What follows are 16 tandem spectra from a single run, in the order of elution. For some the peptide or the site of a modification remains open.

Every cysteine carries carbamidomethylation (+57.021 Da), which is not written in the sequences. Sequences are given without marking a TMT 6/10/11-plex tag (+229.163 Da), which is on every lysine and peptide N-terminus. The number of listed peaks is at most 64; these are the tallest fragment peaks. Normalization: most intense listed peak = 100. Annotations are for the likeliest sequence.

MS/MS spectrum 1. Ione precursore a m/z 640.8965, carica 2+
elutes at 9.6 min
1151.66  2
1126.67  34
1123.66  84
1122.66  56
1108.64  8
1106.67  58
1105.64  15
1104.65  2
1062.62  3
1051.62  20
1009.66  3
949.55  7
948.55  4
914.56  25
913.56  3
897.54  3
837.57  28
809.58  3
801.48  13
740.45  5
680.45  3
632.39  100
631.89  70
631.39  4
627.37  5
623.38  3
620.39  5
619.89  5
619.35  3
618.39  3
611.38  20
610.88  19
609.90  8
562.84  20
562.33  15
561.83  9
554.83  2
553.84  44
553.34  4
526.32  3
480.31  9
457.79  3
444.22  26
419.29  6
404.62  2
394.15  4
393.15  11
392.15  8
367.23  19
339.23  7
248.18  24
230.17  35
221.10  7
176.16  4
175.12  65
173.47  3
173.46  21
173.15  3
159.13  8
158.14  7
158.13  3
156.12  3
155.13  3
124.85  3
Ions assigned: y1 +R (175.12) | y4 +PGD (444.22) | y5 +K (801.48) | y6 +L (914.56) | y6(2+) (457.79) | b1 +H (367.23) | b2 +L (480.31) | b3 +K (837.57) | b6 +PGD (1106.67) | b6(2+) (553.84) | y6-NH3 (897.54) | a1 (339.23) | a3 (809.58) | precursor-H2O(2+) (631.89) | precursor-NH3(2+) (632.39) | KPGD internal (627.37) | whole tag (230.17)
Assignment: HLKPGDR [80%]
Observed mass: 1279.778 Da

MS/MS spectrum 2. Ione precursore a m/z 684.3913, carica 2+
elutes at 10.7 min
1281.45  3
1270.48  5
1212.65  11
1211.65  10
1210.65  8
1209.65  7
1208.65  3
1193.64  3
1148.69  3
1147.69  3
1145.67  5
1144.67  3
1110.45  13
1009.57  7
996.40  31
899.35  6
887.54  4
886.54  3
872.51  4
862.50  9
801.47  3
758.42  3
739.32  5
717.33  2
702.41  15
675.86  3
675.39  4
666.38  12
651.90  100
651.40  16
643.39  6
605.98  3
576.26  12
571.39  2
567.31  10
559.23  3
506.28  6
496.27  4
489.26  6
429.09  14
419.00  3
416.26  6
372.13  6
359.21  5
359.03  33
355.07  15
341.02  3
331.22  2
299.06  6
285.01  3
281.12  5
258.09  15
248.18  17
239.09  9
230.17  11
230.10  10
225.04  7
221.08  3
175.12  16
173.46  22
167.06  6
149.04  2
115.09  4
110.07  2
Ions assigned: y1 +R (175.12) | y4 +PPH (506.28) | y6 +PV (702.41) | y7 +V (801.47) | y8 +A (872.51) | y9 +H (1009.57) | b1 +E (359.21) | b2 +H (496.27) | b3 +A (567.31) | b4 +V (666.38) | b6 +PV (862.50) | y4-NH3 (489.26) | a1 (331.22) | precursor-H2O(2+) (675.39) | imm(H) (110.07) | whole tag (230.17)
Assignment: EHAVPVPPHR [99%]
Formula: C59[13C]4H99N18[15N]O15 | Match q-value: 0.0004 | Source protein: Cilia- and flagella-associated protein 107 (CFAP107, Q8N1D5) | Residues: 178-187 | Observed mass: 1366.768 Da

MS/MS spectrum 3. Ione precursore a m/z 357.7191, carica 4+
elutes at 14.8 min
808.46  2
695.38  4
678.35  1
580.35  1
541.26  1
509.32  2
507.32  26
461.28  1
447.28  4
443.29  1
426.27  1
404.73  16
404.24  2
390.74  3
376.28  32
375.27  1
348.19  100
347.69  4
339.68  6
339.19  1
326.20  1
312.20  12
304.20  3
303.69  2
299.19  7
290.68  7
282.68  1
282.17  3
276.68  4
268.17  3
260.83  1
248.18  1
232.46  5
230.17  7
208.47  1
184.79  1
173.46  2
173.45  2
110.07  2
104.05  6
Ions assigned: y1 +K (376.28) | y2 +M (507.32) | b2 +RG (443.29) | b3 +H (580.35) | b3(2+) (290.68) | b4 +D (695.38) | b4(2+) (348.19) | b4(3+) (232.46) | b5 +L (808.46) | b5(2+) (404.73) | b6(2+) +I (461.28) | b2-NH3 (426.27) | b3-NH3(2+) (282.17) | b4-NH3 (678.35) | b4-H2O(2+) (339.19) | b4-NH3(2+) (339.68) | imm(M) (104.05) | imm(H) (110.07) | whole tag (230.17)
Assignment: RGHDLIMK [99%]
Formula: C57[13C]8H112N16[15N]2O15S | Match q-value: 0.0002 | Source protein: DnaJ homolog subfamily A member 4 (DNAJA4, Q8WW22) | Residues: 255-262 | Observed mass: 1426.847 Da

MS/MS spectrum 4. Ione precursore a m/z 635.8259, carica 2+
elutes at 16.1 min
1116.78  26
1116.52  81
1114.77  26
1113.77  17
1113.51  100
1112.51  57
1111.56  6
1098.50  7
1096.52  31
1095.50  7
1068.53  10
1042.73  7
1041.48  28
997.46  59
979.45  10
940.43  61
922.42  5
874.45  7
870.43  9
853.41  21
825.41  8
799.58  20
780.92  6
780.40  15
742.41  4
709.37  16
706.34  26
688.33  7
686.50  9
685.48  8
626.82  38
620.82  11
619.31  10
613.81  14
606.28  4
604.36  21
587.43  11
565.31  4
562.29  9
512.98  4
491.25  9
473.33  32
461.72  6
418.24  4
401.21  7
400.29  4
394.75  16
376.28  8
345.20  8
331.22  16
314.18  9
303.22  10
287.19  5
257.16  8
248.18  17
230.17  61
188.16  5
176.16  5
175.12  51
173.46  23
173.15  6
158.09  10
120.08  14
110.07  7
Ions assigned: y1 +R (175.12) | y4 +SGV (418.24) | y5 +F (565.31) | y7 +GS (709.37) | y8 +A (780.40) | b1 +T (331.22) | b2 +C (491.25) | b3 +A (562.29) | b4 +G (619.31) | b5 +S (706.34) | b6 +F (853.41) | b7 +S (940.43) | b8 +G (997.46) | b9 +V (1096.52) | y1-NH3 (158.09) | y2-NH3 (257.16) | y3-NH3 (314.18) | y4-NH3 (401.21) | y9-H2O(2+) (461.72) | b5-H2O (688.33) | b7-H2O (922.42) | b8-H2O (979.45) | a1 (303.22) | a6 (825.41) | a9 (1068.53) | precursor-H2O(2+) (626.82) | imm(F) (120.08) | whole tag (230.17)
Assignment: TCAGSFSGVR [99%]
Formula: C50[13C]4H88N15[15N]O17S | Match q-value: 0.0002 | Source protein: Tubulin-specific chaperone cofactor E-like protein (TBCEL, Q5QJ74) | Residues: 120-129 | Observed mass: 1269.637 Da

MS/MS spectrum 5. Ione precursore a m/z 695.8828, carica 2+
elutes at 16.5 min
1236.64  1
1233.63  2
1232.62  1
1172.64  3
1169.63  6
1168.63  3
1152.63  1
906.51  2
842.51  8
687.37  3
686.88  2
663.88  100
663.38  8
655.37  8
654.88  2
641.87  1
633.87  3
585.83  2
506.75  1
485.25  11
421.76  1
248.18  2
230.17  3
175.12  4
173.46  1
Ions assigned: y1 +R (175.12) | y3 +YF (485.25) | b4 (906.51) | b4-CH4SO (842.51) | precursor-CH4SO(2+) (663.88) | precursor-H2O(2+) (686.88) | precursor-NH3(2+) (687.37) | whole tag (230.17)
Assignment: M[Oxidation]KGDYFR [90%]
Formula: C57[13C]8H101N13[15N]2O16S | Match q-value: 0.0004 | Observed mass: 1389.751 Da

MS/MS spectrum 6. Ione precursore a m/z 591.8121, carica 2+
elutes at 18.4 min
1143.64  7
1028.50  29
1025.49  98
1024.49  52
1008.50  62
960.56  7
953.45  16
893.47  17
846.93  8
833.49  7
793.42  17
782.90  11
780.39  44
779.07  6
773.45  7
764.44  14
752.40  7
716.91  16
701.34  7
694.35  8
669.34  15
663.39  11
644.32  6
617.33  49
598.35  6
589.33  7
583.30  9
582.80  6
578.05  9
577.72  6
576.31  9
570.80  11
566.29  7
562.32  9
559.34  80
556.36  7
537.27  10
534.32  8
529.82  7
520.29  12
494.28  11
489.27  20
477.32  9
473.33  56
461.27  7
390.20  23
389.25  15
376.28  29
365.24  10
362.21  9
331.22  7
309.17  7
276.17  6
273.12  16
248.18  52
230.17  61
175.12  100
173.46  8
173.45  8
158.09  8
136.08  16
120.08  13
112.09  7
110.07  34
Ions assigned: y1 +R (175.12) | y4 +YLD (566.29) | y5 +Q (694.35) | y6 +V (793.42) | b1 +C (390.20) | b2 +V (489.27) | b3 +Q (617.33) | b4 +Y (780.39) | b5 +L (893.47) | b6 +D (1008.50) | y1-NH3 (158.09) | y2-NH3 (273.12) | a1 (362.21) | a2 (461.27) | a3 (589.33) | a4 (752.40) | precursor-H2O(2+) (582.80) | precursor-NH3(2+) (583.30) | imm(R-NH3) (112.09) | imm(Y) (136.08) | whole tag (230.17)
Assignment: CVQYLDR [99%]
Formula: C48[13C]4H84N13[15N]O15S | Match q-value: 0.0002 | Source protein: Vacuolar protein sorting-associated protein 4A (VPS4A, Q9UN37) | Residues: 60-66 | Observed mass: 1181.610 Da

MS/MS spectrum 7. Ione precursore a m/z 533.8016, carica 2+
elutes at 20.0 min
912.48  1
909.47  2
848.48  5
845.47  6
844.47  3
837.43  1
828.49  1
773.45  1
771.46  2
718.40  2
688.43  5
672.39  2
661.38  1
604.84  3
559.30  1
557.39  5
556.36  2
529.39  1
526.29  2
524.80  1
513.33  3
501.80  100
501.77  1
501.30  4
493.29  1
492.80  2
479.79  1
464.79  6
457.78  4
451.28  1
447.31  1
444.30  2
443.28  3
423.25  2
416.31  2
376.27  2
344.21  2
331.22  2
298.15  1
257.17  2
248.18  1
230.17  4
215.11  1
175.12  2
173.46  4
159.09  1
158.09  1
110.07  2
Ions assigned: y1 +R (175.12) | b1 +T (331.22) | b2 +I (444.30) | b3 +L (557.39) | b4 +M (688.43) | y1-NH3 (158.09) | y2-NH3 (215.11) | y5-CH4SO (559.30) | y6-CH4SO (672.39) | b5-CH4SO (771.46) | b6-CH4SO (828.49) | a2 (416.31) | a3 (529.39) | precursor-CH4SO(2+) (501.80) | precursor-H2O(2+) (524.80) | whole tag (230.17)
Assignment: TILMM[Oxidation]GR [85%]
Formula: C42[13C]4H84N11[15N]O12S2 | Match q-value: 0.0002 | Source protein: Elongation factor 2 (EEF2, P13639) | Residues: 450-456 | Observed mass: 1065.589 Da

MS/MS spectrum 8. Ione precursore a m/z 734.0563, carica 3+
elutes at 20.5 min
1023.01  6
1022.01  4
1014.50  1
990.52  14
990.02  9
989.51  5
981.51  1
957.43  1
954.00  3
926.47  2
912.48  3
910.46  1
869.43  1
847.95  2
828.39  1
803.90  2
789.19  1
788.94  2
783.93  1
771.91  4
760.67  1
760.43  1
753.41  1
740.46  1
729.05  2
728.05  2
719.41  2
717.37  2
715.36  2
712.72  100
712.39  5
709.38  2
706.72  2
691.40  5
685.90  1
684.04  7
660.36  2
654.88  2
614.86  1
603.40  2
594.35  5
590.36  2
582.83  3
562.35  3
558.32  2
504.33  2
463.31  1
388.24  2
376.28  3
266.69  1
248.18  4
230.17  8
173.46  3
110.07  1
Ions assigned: y1 +K (376.28) | y2 +S (463.31) | y3 +M (594.35) | y4 +D (709.38) | y6(2+) +LK (590.36) | y7(2+) +E (654.88) | y8(2+) +E (719.41) | y9(2+) +E (783.93) | y10(2+) +Q (847.95) | y11(2+) +E (912.48) | b9(2+) (803.90) | b10(2+) +M (869.43) | b5-CH4SO (828.39) | precursor-CH4SO(3+) (712.72) | precursor-H2O(3+) (728.05) | whole tag (230.17)
Assignment: M[Oxidation]EQEEELKDMSK [90%]
Formula: C84[13C]12H161N18[15N]3O32S2 | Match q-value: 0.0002 | Source protein: Cilia- and flagella-associated protein 45 (CFAP45, Q9UL16) | Residues: 185-196 | Observed mass: 2199.147 Da

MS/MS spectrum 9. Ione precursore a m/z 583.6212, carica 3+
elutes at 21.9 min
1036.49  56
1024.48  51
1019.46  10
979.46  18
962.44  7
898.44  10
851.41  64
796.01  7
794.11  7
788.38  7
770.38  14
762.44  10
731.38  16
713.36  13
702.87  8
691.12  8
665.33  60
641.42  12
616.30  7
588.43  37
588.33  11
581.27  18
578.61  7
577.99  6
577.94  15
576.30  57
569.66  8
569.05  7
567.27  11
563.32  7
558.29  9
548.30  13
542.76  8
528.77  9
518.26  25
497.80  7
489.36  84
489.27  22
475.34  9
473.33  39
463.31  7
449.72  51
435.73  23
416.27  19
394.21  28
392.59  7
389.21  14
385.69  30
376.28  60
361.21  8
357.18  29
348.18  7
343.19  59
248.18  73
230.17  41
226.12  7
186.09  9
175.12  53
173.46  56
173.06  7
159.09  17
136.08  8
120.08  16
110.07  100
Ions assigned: y1 +R (175.12) | y3 +VD (389.21) | y4 +E (518.26) | y5 +F (665.33) | y6 +W (851.41) | y7 +Q (979.46) | y8 +G (1036.49) | b1 +M (361.21) | b2 +Q (489.27) | b3 +S (576.30) | b4 +H (713.36) | b4(2+) (357.18) | b5 +G (770.38) | b5(2+) (385.69) | b6 +Q (898.44) | b6(2+) (449.72) | b7(2+) +W (542.76) | b8(2+) +F (616.30) | y7-NH3 (962.44) | y8-NH3 (1019.46) | b3-H2O (558.29) | b4-H2O(2+) (348.18) | a3 (548.30) | precursor-NH3(3+) (577.94) | GQ internal (186.09) | imm(H) (110.07) | imm(F) (120.08) | imm(W) (159.09) | whole tag (230.17)
Assignment: MQSHGQWFEVDR [99%]
Formula: C74[13C]4H114N21[15N]O22S | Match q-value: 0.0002 | Source protein: Copine-4 (CPNE4, Q96A23) | Residues: 52-63 | Observed mass: 1747.842 Da

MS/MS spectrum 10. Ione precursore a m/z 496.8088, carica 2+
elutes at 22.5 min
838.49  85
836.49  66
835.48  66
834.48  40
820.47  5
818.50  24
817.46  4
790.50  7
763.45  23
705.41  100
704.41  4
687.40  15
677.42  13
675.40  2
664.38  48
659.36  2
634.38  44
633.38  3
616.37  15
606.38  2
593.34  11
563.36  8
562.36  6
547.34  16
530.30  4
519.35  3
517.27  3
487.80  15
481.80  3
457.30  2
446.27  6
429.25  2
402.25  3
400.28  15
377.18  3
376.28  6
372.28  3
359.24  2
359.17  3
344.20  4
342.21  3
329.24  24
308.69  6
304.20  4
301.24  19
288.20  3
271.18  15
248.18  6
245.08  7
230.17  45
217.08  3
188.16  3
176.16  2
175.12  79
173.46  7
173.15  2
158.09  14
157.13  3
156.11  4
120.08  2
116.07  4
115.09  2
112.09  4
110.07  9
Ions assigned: y1 +R (175.12) | y2 +I (288.20) | y3 +A (359.24) | y4 +S (446.27) | y5 +F (593.34) | y6 +A (664.38) | b1 +V (329.24) | b2 +A (400.28) | b3 +F (547.34) | b4 +S (634.38) | b5 +A (705.41) | b6 +I (818.50) | y1-NH3 (158.09) | y2-NH3 (271.18) | y3-NH3 (342.21) | y4-NH3 (429.25) | b4-H2O (616.37) | b5-H2O (687.40) | a1 (301.24) | a2 (372.28) | a3 (519.35) | a4 (606.38) | a5 (677.42) | a6 (790.50) | precursor-H2O(2+) (487.80) | AFSA internal (377.18) | imm(R-NH3) (112.09) | imm(F) (120.08) | whole tag (230.17)
Assignment: VAFSAIR [99%]
Formula: C43[13C]4H78N11[15N]O11 | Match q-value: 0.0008 | Source protein: Cerebellin-1 (CBLN1, P23435) | Residues: 62-68 | Observed mass: 991.603 Da

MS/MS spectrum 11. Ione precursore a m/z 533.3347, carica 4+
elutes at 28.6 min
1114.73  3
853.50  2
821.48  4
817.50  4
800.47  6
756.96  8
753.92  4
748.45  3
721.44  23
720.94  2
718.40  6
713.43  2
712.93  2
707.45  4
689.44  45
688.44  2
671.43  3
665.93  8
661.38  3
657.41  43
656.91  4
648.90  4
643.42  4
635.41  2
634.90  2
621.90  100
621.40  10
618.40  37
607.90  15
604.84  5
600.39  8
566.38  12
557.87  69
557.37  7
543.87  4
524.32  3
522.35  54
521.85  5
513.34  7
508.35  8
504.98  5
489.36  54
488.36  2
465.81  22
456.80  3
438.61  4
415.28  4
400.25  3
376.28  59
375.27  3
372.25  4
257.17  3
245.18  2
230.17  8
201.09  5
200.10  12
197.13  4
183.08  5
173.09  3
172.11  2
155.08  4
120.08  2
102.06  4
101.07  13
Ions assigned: y1 +K (376.28) | y2 +L (489.36) | y2(2+) (245.18) | y3 +E (618.40) | y4 +A (689.44) | y5 +Q (817.50) | b3(2+) +LKE (415.28) | b4(2+) +T (465.81) | b5(2+) +L (522.35) | b6 +A (1114.73) | b6(2+) (557.87) | b7(2+) +Q (621.90) | b8(2+) +A (657.41) | b9(2+) +Q (721.44) | b10(2+) +A (756.96) | b11(2+) +E (821.48) | y3-H2O (600.39) | y4-H2O (671.43) | y5-NH3 (800.47) | y5-H2O(2+) (400.25) | b4-H2O(2+) (456.80) | b5-H2O(2+) (513.34) | b8-NH3(2+) (648.90) | b9-NH3(2+) (712.93) | b10-NH3(2+) (748.45) | AQ-CO internal (172.11) | AE-CO internal (173.09) | AE-H2O internal (183.08) | AQ internal (200.10) | AE internal (201.09) | imm(Q) (101.07) | imm(E) (102.06) | whole tag (230.17) | b9-NH3(2+) M+1 (713.43)
Assignment: LKETLAQAQAELK [99%]
Formula: C87[13C]12H171N20[15N]3O27 | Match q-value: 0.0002 | Source protein: Tektin-1 (TEKT1, Q969V4) | Residues: 351-363 | Observed mass: 2129.310 Da

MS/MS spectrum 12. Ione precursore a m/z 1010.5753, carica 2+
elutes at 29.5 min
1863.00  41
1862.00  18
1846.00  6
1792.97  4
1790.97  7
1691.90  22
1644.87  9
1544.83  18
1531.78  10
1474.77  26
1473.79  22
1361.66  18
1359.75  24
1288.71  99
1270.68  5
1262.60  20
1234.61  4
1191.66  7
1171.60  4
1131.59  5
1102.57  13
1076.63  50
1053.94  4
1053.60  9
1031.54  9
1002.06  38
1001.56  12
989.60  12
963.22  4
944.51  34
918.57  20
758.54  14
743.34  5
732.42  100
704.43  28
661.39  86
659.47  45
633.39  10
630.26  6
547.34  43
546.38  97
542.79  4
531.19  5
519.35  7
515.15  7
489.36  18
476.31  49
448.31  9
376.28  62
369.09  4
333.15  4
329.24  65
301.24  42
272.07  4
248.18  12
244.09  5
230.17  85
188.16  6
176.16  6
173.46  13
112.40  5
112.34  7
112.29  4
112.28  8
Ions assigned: y1 +K (376.28) | y2 +L (489.36) | y3 +G (546.38) | y4 +I (659.47) | y5 +V (758.54) | y6 +C (918.57) | y7 +A (989.60) | y8 +S (1076.63) | y9 +D (1191.66) | y10 +P (1288.71) | y11 +A (1359.75) | y12 +N (1473.79) | y13 +A (1544.83) | y14 +F (1691.90) | b1 +V (329.24) | b2 +F (476.31) | b3 +A (547.34) | b4 +N (661.39) | b5 +A (732.42) | b7 +PD (944.51) | b8 +S (1031.54) | b9 +A (1102.57) | b10 +C (1262.60) | b11 +V (1361.66) | b13 +IG (1531.78) | b14 +L (1644.87) | a1 (301.24) | a2 (448.31) | a3 (519.35) | a4 (633.39) | a5 (704.43) | a10 (1234.61) | precursor-H2O(2+) (1001.56) | precursor-NH3(2+) (1002.06) | FAN internal (333.15) | PDSAC internal (531.19) | PDSACV internal (630.26) | whole tag (230.17)
Assignment: VFANAPDSACVIGLK [99%]
Formula: C85[13C]8H152N20[15N]2O25S | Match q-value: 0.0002 | Source protein: ATP-dependent 6-phosphofructokinase, liver type (PFKL, P17858) | Residues: 699-713 | Observed mass: 2019.136 Da

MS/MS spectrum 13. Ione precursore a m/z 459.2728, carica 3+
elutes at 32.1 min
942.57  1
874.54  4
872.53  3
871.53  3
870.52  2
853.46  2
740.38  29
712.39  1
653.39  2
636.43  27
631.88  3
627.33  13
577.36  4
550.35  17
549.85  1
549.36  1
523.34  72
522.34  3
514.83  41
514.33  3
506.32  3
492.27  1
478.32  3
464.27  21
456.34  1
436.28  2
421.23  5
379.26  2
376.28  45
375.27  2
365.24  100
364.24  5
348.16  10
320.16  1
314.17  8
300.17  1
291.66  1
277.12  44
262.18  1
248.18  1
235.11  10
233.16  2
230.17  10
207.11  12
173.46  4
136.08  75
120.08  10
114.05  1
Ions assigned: y1 +K (376.28) | y2 +F (523.34) | y2(2+) (262.18) | y3 +L (636.43) | b4 (740.38) | b5 +L (853.46) | y2-NH3 (506.32) | a4 (712.39) | imm(F) (120.08) | imm(Y) (136.08) | whole tag (230.17)
Assignment: SYPYLFK [80%]
Observed mass: 1374.797 Da

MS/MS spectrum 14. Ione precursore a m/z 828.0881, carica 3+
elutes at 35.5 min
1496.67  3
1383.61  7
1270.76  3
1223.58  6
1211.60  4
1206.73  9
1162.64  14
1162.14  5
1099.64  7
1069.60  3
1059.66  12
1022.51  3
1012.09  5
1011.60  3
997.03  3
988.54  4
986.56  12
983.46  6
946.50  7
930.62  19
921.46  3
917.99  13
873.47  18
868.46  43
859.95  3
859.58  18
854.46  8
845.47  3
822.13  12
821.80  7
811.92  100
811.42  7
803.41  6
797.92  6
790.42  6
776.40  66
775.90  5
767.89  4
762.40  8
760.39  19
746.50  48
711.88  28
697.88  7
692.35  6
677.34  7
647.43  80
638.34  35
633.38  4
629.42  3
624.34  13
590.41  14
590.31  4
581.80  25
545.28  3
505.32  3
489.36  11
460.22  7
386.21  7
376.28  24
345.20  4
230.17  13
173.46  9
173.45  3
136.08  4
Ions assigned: y3 +PNR (386.21) | y5 +GF (590.31) | y6 +S (677.34) | y7 +L (790.42) | y8 +M (921.46) | y9 +T (1022.51) | y12 +GGS (1223.58) | y13 +C (1383.61) | b1 +D (345.20) | b5 (760.39) | b6 +I (873.47) | b7 +L (986.56) | b8 +L (1099.64) | a6 (845.47) | whole tag (230.17)
Assignment: DLMGNILLCGGSTMLSGFPNR [90%]
Formula: C103[13C]4H177N28[15N]O32S3 | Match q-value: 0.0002 | Source protein: Actin-like protein 7A (ACTL7A, Q9Y615) | Residues: 353-373 | Observed mass: 2481.242 Da
Looks chimeric with: DDKCANLFEALVGTLK (3+), giving y1 (376.28) | b2 (460.22) | y2 (489.36) | y3 (590.41) | y4 (647.43) | y5 (746.50) | y6 (859.58) | y7 (930.62) | y8 (1059.66) | y9 (1206.73)

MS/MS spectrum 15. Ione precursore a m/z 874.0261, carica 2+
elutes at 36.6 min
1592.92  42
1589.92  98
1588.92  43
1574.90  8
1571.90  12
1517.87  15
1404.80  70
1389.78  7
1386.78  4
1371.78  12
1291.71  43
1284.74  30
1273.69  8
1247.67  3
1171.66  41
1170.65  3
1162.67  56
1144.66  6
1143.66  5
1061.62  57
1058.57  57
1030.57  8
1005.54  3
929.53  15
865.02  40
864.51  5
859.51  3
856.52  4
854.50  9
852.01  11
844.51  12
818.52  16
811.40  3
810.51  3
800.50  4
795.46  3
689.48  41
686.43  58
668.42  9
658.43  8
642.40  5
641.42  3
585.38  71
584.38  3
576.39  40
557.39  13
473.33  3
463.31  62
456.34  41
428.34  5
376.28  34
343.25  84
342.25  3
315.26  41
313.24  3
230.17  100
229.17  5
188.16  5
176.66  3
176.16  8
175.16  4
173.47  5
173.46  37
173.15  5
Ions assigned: y1 +K (376.28) | y2 +S (463.31) | y3 +L (576.39) | y4 +L (689.48) | y5 +E (818.52) | y7 +WG (1061.62) | y8 +T (1162.67) | y9 +E (1291.71) | y10 +L (1404.80) | b1 +I (343.25) | b2 +L (456.34) | b3 +E (585.38) | b4 +T (686.43) | b6 +WG (929.53) | b7 +E (1058.57) | b8 +L (1171.66) | b9 +L (1284.74) | b10 +S (1371.78) | y8-H2O (1144.66) | y9-H2O (1273.69) | y10-H2O (1386.78) | b4-H2O (668.42) | b5-H2O (854.50) | a1 (315.26) | a2 (428.34) | a3 (557.39) | a4 (658.43) | a7 (1030.57) | a8 (1143.66) | precursor-H2O(2+) (865.02) | whole tag (230.17)
Assignment: ILETWGELLSK [99%]
Formula: C76[13C]8H137N15[15N]2O22 | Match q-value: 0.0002 | Source protein: Rab GTPase-activating protein 1 (RABGAP1, Q9Y3P9) | Residues: 537-547 | Observed mass: 1746.038 Da

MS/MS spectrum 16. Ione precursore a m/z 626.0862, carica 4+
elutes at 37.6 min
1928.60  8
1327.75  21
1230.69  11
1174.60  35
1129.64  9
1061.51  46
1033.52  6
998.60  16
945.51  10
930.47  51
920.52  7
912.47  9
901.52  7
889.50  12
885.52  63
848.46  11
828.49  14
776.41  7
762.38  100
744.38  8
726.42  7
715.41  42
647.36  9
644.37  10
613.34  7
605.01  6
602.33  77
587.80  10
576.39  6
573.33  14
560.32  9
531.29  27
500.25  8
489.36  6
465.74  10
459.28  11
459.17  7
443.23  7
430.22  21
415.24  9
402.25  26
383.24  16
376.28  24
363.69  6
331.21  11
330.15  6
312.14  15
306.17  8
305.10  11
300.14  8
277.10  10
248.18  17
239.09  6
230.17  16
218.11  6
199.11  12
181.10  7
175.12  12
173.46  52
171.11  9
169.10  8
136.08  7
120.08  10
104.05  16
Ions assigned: y1 +R (175.12) | y3 +GV (331.21) | y4 +A (402.25) | y5 +E (531.29) | y6 +A (602.33) | y7 +L (715.41) | y8 +L (828.49) | y9 +G (885.52) | y10 +I (998.60) | y11 +M (1129.64) | y12 +T (1230.69) | y13 +P (1327.75) | b2 +TQ (459.28) | b3 +T (560.32) | b4 +S (647.36) | b5 +D (762.38) | b7 +PA (930.47) | b8 +M (1061.51) | b9 +L (1174.60) | b5-H2O (744.38) | b7-H2O (912.47) | a8 (1033.52) | PA internal (169.10) | IG internal (171.11) | PT-H2O internal (181.10) | PT internal (199.11) | PAM internal (300.14) | PTM-H2O internal (312.14) | PTM internal (330.15) | MIGL internal (415.24) | MLPT internal (443.23) | PTMIG internal (500.25) | PTMIGL internal (613.34) | imm(M) (104.05) | whole tag (230.17)
Assignment: TQTSDPAMLPTMIGLLAEAGVR [99%]
Formula: C105[13C]4H186N27[15N]O34S2 | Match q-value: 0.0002 | Source protein: D-3-phosphoglycerate dehydrogenase (PHGDH, O43175) | Residues: 470-491 | Observed mass: 2500.316 Da

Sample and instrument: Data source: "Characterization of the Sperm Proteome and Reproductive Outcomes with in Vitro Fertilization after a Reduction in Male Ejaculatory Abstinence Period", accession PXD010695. Sample source (organism): Homo sapiens. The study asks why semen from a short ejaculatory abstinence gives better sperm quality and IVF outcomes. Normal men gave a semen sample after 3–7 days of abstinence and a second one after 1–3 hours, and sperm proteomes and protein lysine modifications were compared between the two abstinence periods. Sample conditions: material: sperm from semen; clinical group: normal. Protease used: trypsin. Spectra from Orbitrap Fusion, fragmentation method HCD.